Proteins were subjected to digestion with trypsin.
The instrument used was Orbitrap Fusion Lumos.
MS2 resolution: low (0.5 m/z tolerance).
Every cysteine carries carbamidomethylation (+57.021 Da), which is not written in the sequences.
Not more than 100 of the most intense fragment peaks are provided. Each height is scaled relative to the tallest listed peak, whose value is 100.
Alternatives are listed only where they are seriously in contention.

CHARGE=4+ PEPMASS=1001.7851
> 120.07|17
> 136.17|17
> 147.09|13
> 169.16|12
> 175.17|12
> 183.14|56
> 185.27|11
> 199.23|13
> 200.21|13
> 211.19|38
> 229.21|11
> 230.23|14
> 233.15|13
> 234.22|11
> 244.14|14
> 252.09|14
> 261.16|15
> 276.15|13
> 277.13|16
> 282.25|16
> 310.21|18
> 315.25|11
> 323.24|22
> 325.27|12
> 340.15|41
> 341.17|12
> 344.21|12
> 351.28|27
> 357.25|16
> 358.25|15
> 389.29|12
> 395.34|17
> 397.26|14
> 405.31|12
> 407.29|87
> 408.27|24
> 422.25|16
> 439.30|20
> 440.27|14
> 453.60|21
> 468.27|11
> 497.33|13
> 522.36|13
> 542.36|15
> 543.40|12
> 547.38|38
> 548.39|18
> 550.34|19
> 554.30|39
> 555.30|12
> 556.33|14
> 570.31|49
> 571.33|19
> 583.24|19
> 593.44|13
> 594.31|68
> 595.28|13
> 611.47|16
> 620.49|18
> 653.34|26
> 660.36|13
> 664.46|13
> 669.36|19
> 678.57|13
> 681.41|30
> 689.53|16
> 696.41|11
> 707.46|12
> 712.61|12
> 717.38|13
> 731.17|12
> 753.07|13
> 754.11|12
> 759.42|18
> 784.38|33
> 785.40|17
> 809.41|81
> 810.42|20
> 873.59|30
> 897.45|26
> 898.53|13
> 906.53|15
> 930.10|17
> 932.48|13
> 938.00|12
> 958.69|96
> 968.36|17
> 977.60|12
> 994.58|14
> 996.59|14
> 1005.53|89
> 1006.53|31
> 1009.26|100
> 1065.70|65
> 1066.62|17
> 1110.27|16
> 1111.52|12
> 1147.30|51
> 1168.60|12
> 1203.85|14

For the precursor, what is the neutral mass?
The calculation (m/z − 1.00728) × 4 returns 4003.111 Da.

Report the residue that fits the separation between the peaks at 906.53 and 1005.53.
The gap equals 99.00 and corresponds to valine (V), which has a residue mass of 99.07.

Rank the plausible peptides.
{"ILDAHMQPVPPGVAGDLYLTGIQLAQGYLGRPDLTASR": "secure, 99%"}

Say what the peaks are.
136.17 → imm Y
175.17 → y1
199.23 → a2
244.14 → y2-H2O
315.25 → y3-H2O
405.31 → b7^2+
547.38 → y5
548.39 → y5 M+1
550.34 → b5
678.57 → b13^2+
681.41 → b6
759.42 → y7
809.41 → b7
810.42 → b7 M+1
873.59 → y16^2+
906.53 → b8
938.00 → b18^2+
958.69 → y18^2+
994.58 → b19^2+
1005.53 → b9
1006.53 → b9 M+1
1009.26 → y19^2+
1065.70 → y20^2+
1147.30 → y21^2+
1203.85 → y22^2+